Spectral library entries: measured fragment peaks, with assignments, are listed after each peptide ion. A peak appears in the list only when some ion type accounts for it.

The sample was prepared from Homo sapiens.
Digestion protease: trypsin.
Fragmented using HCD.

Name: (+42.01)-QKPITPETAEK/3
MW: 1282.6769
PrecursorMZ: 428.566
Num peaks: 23
129.102 18 y1-H2O
130.085 14 y1-NH3
147.112 22 y1
171.112 19 internal TP-CO
199.107 11 internal TP
227.102 21 internal PE
276.156 13 y2
281.159 24 b2-H2O
282.144 25 b2-NH3
297.169 18 b5-NH3^2
299.172 10 b2
312.188 15 internal PIT
328.151 11 internal TPE
337.670 75 y6^2
379.196 17 b3-NH3
399.190 9 internal PETA
448.238 30 y4
491.299 13 b4-H2O
492.282 19 b4-NH3
509.307 21 b4
559.275 11 y5-H2O
577.281 22 y5
674.334 100 y6
Certainty: confident, 99%

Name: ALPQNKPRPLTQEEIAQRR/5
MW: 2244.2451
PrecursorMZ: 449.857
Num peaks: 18
101.072 14 imm(Q)
102.056 15 imm(E)
112.087 9 imm(R-NH3)
157.134 100 a2
175.119 35 y1
185.129 17 b2
198.124 12 internal PQ-CO
226.119 33 internal PQ
258.109 10 internal QE
322.204 23 y5^2
386.725 17 y6^2
513.293 15 y4-NH3
531.966 21 y13^3
574.661 11 y14^3
612.680 47 y15^3
655.365 65 y16^3
670.868 21 y11^2
788.934 18 y13-NH3^2
Certainty: confident, 99%